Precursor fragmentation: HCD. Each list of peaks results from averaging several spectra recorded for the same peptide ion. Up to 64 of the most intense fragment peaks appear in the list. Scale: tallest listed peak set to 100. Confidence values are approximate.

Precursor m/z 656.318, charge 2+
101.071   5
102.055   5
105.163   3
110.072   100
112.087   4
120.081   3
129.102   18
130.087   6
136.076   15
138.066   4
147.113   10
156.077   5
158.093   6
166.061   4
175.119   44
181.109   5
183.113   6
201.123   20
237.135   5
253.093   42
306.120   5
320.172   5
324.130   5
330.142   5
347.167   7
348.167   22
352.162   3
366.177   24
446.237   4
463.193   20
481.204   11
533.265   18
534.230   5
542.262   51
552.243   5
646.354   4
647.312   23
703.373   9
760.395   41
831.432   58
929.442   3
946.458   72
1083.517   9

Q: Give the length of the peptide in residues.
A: Residue count: 13.

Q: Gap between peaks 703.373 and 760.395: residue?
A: Subtraction gives 57.022, which matches the residue mass of glycine (G) (57.021).

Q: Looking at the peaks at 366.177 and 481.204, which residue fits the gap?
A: The observed gap, 115.027, agrees with the residue mass of aspartate (D), 115.027.

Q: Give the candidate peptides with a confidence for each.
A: EVHDAGGISVGDR
Certainty: 0.99

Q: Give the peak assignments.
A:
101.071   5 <n/a>
102.055   5 <a1>
105.163   3 <n/a>
110.072   100 <imm. H>
112.087   4 <imm. R-NH3>
120.081   3 <n/a>
129.102   18 <n/a>
130.087   6 <n/a>
136.076   15 <n/a>
138.066   4 <n/a>
147.113   10 <n/a>
156.077   5 <n/a>
158.093   6 <y1-NH3>
166.061   4 <n/a>
175.119   44 <y1>
181.109   5 <n/a>
183.113   6 <n/a>
201.123   20 <a2>
237.135   5 <internal VH>
253.093   42 <internal HD>
306.120   5 <n/a>
320.172   5 <n/a>
324.130   5 <internal HDA>
330.142   5 <y3-NH3>
347.167   7 <y3>
348.167   22 <b3-H2O>
352.162   3 <internal VHD>
366.177   24 <b3>
446.237   4 <y4>
463.193   20 <b4-H2O>
481.204   11 <b4>
533.265   18 <y5>
534.230   5 <b5-H2O>
542.262   51 <y11++>
552.243   5 <b5>
646.354   4 <y6>
647.312   23 <precursor-H2O++>
703.373   9 <y7>
760.395   41 <y8>
831.432   58 <y9>
929.442   3 <n/a>
946.458   72 <y10>
1083.517   9 <y11>

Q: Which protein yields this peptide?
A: Peptidoglycan D,D-transpeptidase FtsI (ftsI, P0AD68), residues 97 to 109.

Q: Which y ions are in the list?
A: y1, y3, y4, y5, y6, y7, y8, y9, y10 and y11.